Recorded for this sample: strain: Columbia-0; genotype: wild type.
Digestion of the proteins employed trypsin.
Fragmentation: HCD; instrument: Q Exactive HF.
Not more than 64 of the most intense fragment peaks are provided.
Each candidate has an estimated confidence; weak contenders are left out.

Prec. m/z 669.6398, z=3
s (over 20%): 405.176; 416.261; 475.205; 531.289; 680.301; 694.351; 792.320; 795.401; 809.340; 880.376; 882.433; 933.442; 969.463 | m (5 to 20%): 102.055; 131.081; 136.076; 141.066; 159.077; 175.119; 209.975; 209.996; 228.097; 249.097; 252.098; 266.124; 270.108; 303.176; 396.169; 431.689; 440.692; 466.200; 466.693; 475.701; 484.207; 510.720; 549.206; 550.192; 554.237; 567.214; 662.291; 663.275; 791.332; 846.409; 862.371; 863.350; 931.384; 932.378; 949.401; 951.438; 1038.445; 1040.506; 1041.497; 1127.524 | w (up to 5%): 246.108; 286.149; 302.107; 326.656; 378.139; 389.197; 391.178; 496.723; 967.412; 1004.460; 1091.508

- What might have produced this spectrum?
  QHEGDLEASASSTYDLQR [confident]

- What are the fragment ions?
  175.119: y1 | 303.176: y2 | 416.261: y3 | 531.289: y4 | 694.351: y5 | 795.401: y6 | 882.433: y7 | 969.463: y8 | 1040.506: y9 | 1127.524: y10 | 266.124: b2 | 567.214: b5 | 680.301: b6 | 809.340: b7 | 405.176: b7++ | 880.376: b8 | 440.692: b8++ | 967.412: b9 | 484.207: b9++ | 1038.445: b10 | 286.149: y2-NH3 | 389.197: y6-H2O++ | 951.438: y8-H2O | 249.097: b2-NH3 | 378.139: b3-NH3 | 549.206: b5-H2O | 550.192: b5-NH3 | 662.291: b6-H2O | 663.275: b6-NH3 | 791.332: b7-H2O | 792.320: b7-NH3 | 396.169: b7-H2O++ | 862.371: b8-H2O | 863.350: b8-NH3 | 431.689: b8-H2O++ | 949.401: b9-H2O | 475.205: b9-H2O++ | 475.701: b9-NH3++ | 510.720: b10-H2O++ | 554.237: b11-H2O++ | 131.081: int AS-CO | 141.066: int AS-H2O | 159.077: int AS | 228.097: int SAS-H2O | 246.108: int SAS | 102.055: immonium E | 136.076: immonium Y

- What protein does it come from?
  Large ribosomal subunit protein P3y (RPP3B, Q9LVC9), residues 19 to 36; number of other genes with the same peptide: 2.